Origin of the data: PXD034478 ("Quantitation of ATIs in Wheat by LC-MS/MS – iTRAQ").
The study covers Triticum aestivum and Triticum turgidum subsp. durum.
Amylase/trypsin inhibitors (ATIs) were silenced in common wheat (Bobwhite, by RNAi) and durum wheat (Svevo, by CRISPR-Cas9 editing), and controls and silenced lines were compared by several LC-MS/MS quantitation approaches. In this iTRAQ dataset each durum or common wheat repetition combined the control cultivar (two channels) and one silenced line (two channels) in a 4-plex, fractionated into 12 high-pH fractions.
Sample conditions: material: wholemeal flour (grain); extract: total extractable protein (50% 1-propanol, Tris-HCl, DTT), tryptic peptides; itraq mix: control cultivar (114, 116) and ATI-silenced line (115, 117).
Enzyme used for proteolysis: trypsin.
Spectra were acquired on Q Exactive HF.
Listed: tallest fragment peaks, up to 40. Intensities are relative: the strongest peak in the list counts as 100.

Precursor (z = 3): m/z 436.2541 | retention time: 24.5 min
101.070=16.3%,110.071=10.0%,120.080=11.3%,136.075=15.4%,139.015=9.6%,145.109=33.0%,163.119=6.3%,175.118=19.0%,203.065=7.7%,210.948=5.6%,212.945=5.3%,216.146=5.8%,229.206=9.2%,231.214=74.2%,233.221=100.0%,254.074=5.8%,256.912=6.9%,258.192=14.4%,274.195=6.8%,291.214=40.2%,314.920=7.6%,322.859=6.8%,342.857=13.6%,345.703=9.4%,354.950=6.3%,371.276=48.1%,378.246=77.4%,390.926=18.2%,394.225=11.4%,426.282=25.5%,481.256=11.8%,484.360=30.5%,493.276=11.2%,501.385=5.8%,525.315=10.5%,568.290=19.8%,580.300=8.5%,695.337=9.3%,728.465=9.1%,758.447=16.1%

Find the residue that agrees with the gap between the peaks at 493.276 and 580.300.
The difference is 87.024, which corresponds to serine (S), residue mass 87.032.

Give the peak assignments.
291.214 -> y1 +K[iTRAQ4plex], 378.246 -> y2 +S, 493.276 -> y3 +D, 580.300 -> y4 +S, 695.337 -> y5 +D, 258.192 -> b1 +[iTRAQ4plex]-I, 371.276 -> b2 +L, 484.360 -> b3 +I, 101.070 -> imm(Q), 145.109 -> cleaved tag

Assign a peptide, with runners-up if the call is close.
1. [iTRAQ4plex]-ILIQDSDSK[iTRAQ4plex] (prob. 0.99)

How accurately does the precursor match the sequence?
The calculated m/z comes out at 436.2534, for an error of +1.6 ppm.

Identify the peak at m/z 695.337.
It is y5 at m/z 695.337: the last 5 residues (DSDSK), charge 1+.